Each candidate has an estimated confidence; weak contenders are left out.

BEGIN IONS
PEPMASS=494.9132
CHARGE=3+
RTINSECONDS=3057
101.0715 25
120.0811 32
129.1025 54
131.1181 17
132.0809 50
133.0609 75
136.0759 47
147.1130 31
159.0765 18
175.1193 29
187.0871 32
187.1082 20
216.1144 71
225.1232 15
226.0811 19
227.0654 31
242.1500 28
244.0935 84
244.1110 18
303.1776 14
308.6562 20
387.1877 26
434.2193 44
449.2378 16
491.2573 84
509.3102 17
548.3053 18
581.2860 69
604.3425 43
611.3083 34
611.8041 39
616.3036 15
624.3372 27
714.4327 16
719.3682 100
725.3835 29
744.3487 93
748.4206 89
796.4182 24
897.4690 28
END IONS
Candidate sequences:
1. GWQDVTATN(deam)AYKK (almost certain, 99%)
Mass error: +1.8 ppm; Matched intensity: 31%; Cleavages seen: 7 of 12; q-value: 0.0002; From protein: Tumor protein D52 (Tpd52, Q62393); Position in protein: 125-137; Protein's organism: Mus musculus; Neutral mass: 1481.718 Da
Annotated peaks:
216.1144,a2+
129.1025,y1-H2O+
136.0759,imm. Y
611.8041,y11-NH3++
611.3083,y11-H2O++
147.1130,y1+
725.3835,y6+
897.4690,y8+
624.3372,y5+
387.1877,int DVTA
101.0715,imm. Q
796.4182,y7+
244.1110,b2+
509.3102,y4+
449.2378,y8++

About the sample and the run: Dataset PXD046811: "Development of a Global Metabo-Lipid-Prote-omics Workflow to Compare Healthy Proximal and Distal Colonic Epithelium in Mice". The sample under study is from Mus musculus. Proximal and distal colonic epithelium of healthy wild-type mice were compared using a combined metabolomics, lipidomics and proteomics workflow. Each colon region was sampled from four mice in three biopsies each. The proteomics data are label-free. Sample conditions: genotype: wild type; health: healthy. Protease for the digest: trypsin. How were the spectra acquired? On Q Exactive HF-X, using HCD.